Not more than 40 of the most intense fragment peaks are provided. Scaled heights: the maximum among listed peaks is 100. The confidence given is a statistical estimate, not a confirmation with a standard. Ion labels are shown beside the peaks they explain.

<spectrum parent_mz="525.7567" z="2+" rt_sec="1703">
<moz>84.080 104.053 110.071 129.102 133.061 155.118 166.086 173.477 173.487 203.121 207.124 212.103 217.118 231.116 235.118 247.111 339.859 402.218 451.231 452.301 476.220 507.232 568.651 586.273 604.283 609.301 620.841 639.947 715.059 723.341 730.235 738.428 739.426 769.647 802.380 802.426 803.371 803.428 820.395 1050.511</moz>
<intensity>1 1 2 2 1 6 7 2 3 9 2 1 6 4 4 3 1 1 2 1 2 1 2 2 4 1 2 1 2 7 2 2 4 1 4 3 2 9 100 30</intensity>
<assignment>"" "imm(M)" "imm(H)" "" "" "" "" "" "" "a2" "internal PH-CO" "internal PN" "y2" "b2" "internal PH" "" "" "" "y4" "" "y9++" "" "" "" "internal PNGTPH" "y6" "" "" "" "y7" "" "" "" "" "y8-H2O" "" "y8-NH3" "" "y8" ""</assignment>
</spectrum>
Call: VMPNGTPHPT
Est. probability: 0.99
Modifications: none | Elemental formula: C45H71N13O14S | Theoretical neutral mass: 1049.4964 Da | Error: +2.3 ppm | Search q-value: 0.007 | Organism: Homo sapiens | Neutral mass: 1049.499 Da

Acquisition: The sample originates from Homo sapiens. Which protease was used? None; the peptides were measured undigested. Acquired on Orbitrap Fusion.